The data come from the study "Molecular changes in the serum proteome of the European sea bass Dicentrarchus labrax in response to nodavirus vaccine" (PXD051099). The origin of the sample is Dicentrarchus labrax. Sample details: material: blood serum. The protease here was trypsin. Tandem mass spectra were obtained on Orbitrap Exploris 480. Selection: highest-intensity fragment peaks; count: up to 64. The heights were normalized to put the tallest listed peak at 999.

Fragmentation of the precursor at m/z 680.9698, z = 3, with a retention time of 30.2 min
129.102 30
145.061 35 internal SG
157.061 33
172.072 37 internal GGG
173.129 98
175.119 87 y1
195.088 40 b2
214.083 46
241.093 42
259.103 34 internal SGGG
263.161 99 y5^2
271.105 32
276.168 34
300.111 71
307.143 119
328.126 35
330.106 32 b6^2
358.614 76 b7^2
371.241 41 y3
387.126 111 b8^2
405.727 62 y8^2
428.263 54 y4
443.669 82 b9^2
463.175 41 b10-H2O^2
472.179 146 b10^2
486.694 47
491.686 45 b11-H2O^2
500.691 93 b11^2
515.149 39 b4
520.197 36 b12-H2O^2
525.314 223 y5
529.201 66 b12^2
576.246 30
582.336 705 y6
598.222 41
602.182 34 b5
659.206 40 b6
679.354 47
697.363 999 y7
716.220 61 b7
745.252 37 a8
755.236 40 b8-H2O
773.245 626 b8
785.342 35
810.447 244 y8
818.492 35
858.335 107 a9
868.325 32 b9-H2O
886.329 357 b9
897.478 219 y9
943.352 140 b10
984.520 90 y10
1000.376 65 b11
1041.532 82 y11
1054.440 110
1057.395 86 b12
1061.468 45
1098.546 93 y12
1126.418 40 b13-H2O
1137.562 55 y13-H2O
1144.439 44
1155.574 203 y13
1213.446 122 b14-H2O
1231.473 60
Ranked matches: {"HGC(cam)C(cam)SGGGLGGGSSIN(deam)GPGPVR": "99%"}
PTMs: carbamidomethylation on C3, carbamidomethylation on C4 and deamidation on N16; Molecular formula: C80H129N29O30S2; Error: -1.3 ppm; Explained intensity: 85%; Bonds covered: 18 of 21; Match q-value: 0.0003; Residues whose order the peaks leave open: H1-G2, P20-V21